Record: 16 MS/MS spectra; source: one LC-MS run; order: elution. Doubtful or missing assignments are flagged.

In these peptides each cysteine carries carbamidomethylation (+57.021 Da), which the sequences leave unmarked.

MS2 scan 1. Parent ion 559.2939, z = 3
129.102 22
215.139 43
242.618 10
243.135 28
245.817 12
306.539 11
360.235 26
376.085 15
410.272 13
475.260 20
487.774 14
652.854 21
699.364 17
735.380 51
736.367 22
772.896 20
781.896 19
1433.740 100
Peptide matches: {"IEEALGEKAPYN[Deamidated]GRK": "90%"}
Fragment assignments: 129.102 (y1-H2O), 215.139 (a2), 243.135 (b2), 360.235 (y3), 475.260 (y4), 652.854 (y12 2+), 735.380 (y6), 772.896 (y14-H2O 2+), 781.896 (y14 2+), 1433.740 (y13)

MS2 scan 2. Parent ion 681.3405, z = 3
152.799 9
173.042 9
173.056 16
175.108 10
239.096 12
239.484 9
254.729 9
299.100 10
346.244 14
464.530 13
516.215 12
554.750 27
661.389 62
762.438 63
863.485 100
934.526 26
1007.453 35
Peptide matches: {"[Carbamyl]-EGSVKGYAGDTATTSEVKAK": "40%", "something else": "60%"}
Fragment assignments: 173.056 (b1), 299.100 (b3-H2O), 346.244 (y3), 554.750 (b11 2+), 661.389 (y6), 762.438 (y7), 863.485 (y8), 934.526 (y9), 1007.453 (b10)

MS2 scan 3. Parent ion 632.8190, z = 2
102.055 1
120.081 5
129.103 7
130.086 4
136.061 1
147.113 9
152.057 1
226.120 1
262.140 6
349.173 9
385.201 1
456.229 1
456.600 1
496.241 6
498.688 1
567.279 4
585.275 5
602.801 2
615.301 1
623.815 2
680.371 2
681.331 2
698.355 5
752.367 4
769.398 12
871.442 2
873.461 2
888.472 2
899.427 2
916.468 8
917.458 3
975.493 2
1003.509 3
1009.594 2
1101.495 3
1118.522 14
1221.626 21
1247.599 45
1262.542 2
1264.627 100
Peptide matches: {"[Carbamyl]-RQQEIAFSDK": "65%", "something else": "35%"}
Fragment assignments: 102.055 (E immonium), 120.081 (F immonium), 129.103 (y1-H2O), 130.086 (y1-NH3), 147.113 (y1), 262.140 (y2), 349.173 (y3), 385.201 (b6 2+), 456.229 (b3), 496.241 (y4), 567.279 (y5), 585.275 (b4), 623.815 (p-H2O 2+), 680.371 (y6), 681.331 (b5-NH3), 698.355 (b5), 752.367 (b6-NH3), 769.398 (b6), 888.472 (a7), 916.468 (b7), 1003.509 (b8), 1101.495 (b9-NH3), 1118.522 (b9), 1264.627 (p)

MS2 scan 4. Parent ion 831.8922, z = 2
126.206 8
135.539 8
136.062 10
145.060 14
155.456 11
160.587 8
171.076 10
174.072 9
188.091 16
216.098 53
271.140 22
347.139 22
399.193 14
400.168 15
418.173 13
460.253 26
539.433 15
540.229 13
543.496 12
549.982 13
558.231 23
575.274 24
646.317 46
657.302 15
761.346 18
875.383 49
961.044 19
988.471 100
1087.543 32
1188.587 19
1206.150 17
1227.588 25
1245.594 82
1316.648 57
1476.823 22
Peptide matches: {"SGAMAGTVLNDAN[Deamidated]NQAK": "95%"}
Fragment assignments: 145.060 (b2), 216.098 (b3), 347.139 (b4), 400.168 (b5-H2O), 418.173 (b5), 460.253 (y4), 558.231 (b7-H2O), 575.274 (y5), 646.317 (y6), 657.302 (b8-H2O), 761.346 (y7), 875.383 (y8), 988.471 (y9), 1087.543 (y10), 1188.587 (y11), 1227.588 (y12-H2O), 1245.594 (y12), 1316.648 (y13)

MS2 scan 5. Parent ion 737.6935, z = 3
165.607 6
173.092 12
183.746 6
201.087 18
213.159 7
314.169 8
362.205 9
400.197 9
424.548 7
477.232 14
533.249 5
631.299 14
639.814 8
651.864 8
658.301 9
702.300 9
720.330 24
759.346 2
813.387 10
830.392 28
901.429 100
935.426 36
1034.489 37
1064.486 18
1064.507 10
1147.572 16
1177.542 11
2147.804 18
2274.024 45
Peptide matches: {"RM[Oxidation]QAAGAQAYLVNTGWN[Deamidated]GTGK": "90%"}
Fragment assignments: 173.092 (y4-NH3 2+), 213.159 (int(LV)), 362.205 (y4), 477.232 (y5), 631.299 (b6), 720.330 (y7), 830.392 (b8), 901.429 (b9), 935.426 (y9), 1034.489 (y10), 1064.486 (b10), 1147.572 (y11)

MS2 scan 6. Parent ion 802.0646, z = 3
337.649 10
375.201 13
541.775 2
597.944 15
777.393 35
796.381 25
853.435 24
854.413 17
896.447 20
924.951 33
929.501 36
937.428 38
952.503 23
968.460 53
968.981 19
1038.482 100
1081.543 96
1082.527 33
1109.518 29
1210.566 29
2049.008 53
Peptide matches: {"[Carbamyl]-KGIHPNYVEITATCSCGNVIK": "30%", "something else": "70%"}
Fragment assignments: 777.393 (y7), 796.381 (p-NH3 3+), 853.435 (b7), 937.428 (y8), 952.503 (b8), 1038.482 (y9), 1081.543 (b9), 1109.518 (y10), 1210.566 (y11)

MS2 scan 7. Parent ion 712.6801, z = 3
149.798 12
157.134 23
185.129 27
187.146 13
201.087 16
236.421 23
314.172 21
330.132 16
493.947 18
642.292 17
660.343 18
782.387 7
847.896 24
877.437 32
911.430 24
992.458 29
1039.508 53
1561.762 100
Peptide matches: {"LAEEMGADLTIN[Deamidated]SRTEDAAK": "70%", "something else": "30%"}
Fragment assignments: 157.134 (a2), 185.129 (b2), 314.172 (b3), 330.132 (int(AEE)), 660.343 (y12 2+), 877.437 (y8), 992.458 (y9)

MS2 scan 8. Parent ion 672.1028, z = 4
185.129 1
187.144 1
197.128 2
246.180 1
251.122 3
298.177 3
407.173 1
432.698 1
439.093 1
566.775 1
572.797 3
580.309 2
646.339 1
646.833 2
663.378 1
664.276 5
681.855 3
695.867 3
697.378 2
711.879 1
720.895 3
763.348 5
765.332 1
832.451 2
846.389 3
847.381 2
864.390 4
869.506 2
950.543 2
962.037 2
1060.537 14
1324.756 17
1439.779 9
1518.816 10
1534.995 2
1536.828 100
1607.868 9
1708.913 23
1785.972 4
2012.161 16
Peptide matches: {"MFQQEVTITAPN[Deamidated]GLHTRPAAQFVK": "98%"}
Fragment assignments: 197.128 (y3 2+), 246.180 (y2), 251.122 (a2), 407.173 (b3), 663.378 (y6), 664.276 (b5), 711.879 (y13-NH3 2+), 763.348 (b6), 846.389 (b7-H2O), 864.390 (b7), 962.037 (y18 2+), 1324.756 (y12), 1439.779 (y13), 1518.816 (y14-H2O), 1536.828 (y14), 1607.868 (y15), 1708.913 (y16)

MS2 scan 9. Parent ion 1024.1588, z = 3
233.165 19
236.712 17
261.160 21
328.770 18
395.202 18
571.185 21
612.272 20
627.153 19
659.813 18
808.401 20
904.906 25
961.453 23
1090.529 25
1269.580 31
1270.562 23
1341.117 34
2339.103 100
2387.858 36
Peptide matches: {"LFEAAAQCSGILAGCTPEQEKGLQDYGR with an M+1 precursor": "90%"}
Fragment assignments: 233.165 (a2), 261.160 (b2), 395.202 (y3), 808.401 (y7), 904.906 (y16 2+), 961.453 (y17 2+), 1269.580 (y23 2+), 2339.103 (y21)

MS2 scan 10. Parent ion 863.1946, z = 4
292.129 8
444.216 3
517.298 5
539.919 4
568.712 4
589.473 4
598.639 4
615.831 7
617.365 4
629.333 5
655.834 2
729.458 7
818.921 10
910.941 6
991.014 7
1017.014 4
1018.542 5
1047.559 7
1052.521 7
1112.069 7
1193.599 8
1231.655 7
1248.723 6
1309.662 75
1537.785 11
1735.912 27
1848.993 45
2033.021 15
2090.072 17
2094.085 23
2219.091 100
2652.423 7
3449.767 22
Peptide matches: {"VVEALMARNERLDYCLVGEPSSTEIVGDVVK with an M+1 precursor": "60%", "something else": "40%"}
Fragment assignments: 517.298 (y5), 615.831 (y12 2+), 729.458 (y7), 910.941 (b15 2+), 1017.014 (b17 2+), 2033.021 (b17), 2090.072 (b18), 2219.091 (b19)

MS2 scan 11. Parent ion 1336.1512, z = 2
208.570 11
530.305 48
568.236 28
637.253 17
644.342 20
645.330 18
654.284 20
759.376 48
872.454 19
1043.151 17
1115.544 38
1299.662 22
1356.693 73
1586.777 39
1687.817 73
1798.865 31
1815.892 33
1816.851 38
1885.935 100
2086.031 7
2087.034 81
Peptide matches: {"NANDGISIAQTTEGALNEINN[Deamidated]NLQR": "80%", "NANDGISIAQTTEGALNEIN[Deamidated]NNLQR": "5%", "something else": "15%"}
Fragment assignments under the best match: 530.305 (y4), 568.236 (b6-NH3), 645.330 (y5), 654.284 (b7-H2O), 759.376 (y6), 872.454 (y7), 1115.544 (y9), 1299.662 (y11), 1356.693 (y12), 1586.777 (y14), 1687.817 (y15), 1798.865 (y16-NH3), 1815.892 (y16), 2087.034 (y19)

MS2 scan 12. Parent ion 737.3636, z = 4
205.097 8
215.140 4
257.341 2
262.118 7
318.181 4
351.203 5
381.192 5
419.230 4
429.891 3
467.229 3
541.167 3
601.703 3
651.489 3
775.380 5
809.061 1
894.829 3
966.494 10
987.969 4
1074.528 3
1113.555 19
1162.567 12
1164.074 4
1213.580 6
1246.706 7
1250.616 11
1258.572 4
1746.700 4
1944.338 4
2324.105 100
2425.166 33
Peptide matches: {"GFGFITPEDGSKDVFVHFSAIQTN[Deamidated]GFK": "85%", "something else": "15%"}
Fragment assignments: 205.097 (b2), 215.140 (int(IT)), 262.118 (b3), 318.181 (int(GFI)), 351.203 (y3), 419.230 (int(GFIT)), 775.380 (y21 3+), 809.061 (y22 3+), 966.494 (y9), 1113.555 (y10), 1162.567 (y21 2+), 1250.616 (y11), 2324.105 (y21), 2425.166 (y22)

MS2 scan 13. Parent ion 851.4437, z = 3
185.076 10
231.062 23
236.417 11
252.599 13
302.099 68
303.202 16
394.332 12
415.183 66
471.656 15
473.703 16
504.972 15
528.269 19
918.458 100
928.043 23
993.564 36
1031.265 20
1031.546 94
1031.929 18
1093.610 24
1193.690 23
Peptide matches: {"DDAIIILDPVNQDVITDGLNN[Deamidated]GVK": "75%", "DDAIIILDPVNQDVITDGLN[Deamidated]NGVK": "10%", "something else": "15%"}
Fragment assignments under the best match: 231.062 (b2), 302.099 (b3), 303.202 (y3), 415.183 (b4), 528.269 (b5), 918.458 (y9), 1031.546 (y10)

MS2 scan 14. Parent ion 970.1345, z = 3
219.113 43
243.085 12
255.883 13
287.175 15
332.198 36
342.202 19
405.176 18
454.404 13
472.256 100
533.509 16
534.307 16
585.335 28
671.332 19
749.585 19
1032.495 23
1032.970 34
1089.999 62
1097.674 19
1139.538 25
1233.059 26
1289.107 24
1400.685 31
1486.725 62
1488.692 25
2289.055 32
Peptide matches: {"FAIIDAVN[Deamidated]GDEYLSGLAECFHLPEAR": "80%", "something else": "20%"}
Fragment assignments: 219.113 (b2), 332.198 (b3), 342.202 (int(IID)), 472.256 (y4), 585.335 (y5), 1032.495 (y18 2+), 1089.999 (y19 2+), 1139.538 (y20 2+), 1289.107 (y23 2+), 1486.725 (y13)

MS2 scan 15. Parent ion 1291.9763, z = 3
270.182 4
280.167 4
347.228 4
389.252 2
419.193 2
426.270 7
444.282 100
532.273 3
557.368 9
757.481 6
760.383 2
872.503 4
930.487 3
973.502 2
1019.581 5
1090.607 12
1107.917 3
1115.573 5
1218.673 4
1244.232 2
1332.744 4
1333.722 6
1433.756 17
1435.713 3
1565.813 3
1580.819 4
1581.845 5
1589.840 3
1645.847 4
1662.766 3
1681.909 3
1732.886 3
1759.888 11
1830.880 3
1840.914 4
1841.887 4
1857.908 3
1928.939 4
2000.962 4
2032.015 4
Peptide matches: {"IVGFDVDLANALCKEIDASCTFTNQAFDSLIPSLK with an M+1 precursor": "99%"}
Fragment assignments: 270.182 (b3), 347.228 (y3), 419.193 (int(VGFD)), 426.270 (y4-H2O), 444.282 (y4), 532.273 (b5), 557.368 (y5), 757.481 (y7), 872.503 (y8), 930.487 (b9), 1019.581 (y9), 1090.607 (y10), 1115.573 (b11), 1218.673 (y11), 1433.756 (y13), 1580.819 (y14), 1645.847 (b15), 1681.909 (y15), 1830.880 (y33 2+), 1841.887 (y16), 1928.939 (y17), 2032.015 (b19)

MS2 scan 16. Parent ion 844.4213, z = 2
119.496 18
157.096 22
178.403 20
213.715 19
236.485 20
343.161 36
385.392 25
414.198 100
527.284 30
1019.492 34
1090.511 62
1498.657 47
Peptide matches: {"[Carbamyl]-LADAIAASFGSFAEFK": "40%", "something else": "60%"}
Fragment assignments: 157.096 (b1), 343.161 (b3), 414.198 (b4), 527.284 (b5), 1019.492 (y9), 1090.511 (y10)

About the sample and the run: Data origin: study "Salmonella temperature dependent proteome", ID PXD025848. Taxon: Salmonella enterica subsp. enterica serovar Typhimurium str. 14028S. Sample details: strain: 14028s (NCTC 12023); genotype: wild type; material: whole cell lysate; treatment: growth temperature 20 °C; medium: LB medium. Proteolytic enzyme: trypsin. Instrument used: Q Exactive.